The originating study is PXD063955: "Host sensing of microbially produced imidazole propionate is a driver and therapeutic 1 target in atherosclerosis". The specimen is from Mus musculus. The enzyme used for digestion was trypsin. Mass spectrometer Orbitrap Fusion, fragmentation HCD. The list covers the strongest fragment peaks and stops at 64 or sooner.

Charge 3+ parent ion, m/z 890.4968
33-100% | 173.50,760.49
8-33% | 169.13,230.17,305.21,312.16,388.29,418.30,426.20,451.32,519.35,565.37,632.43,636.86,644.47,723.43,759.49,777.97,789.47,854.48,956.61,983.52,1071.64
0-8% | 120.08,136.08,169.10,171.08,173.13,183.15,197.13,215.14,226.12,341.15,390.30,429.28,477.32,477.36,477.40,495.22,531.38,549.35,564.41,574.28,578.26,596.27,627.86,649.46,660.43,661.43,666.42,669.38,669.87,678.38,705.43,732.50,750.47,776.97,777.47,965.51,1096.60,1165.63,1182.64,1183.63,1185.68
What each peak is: {"internal PV-CO": 169.13, "internal PV": 197.13, "internal TL": 215.14, "internal QP": 226.12, "tag ion": 305.21, "internal PVD": 312.16, "a_1": 390.30, "b_1": 418.30, "internal PVDN": 426.20, "y_1": 451.32, "b_2": 519.35, "y_2": 565.37, "b_3": 632.43, "y_3": 666.42, "y_4-H2O": 705.43, "y_4": 723.43, "a_4": 732.50, "b_4": 760.49, "y_5": 854.48, "b_6": 956.61, "y_6-H2O": 965.51, "y_6": 983.52, "b_7": 1071.64, "y_7": 1096.60, "y_8-H2O": 1165.63, "y_8": 1183.63, "b_8": 1185.68}
Proposed sequence: (+304.21)-LTLQPVDNSTISLQ(+0.98)MGTNK(+304.21), 99%
Modified residues: a TMTpro tag on the N-terminus, deamidation on Q14 and a TMTpro tag on K19; Elemental formula: C103[13C]14H199N25[15N]4O38S; Monoisotopic mass: 2668.4603 Da; Error: +3.1 ppm; Matched intensity: 60%; Protein: Calponin-3 (Cnn3, Q9DAW9); Precursor neutral mass: 2668.469 Da; Order not shown by the fragments: P5-V6, S9-I11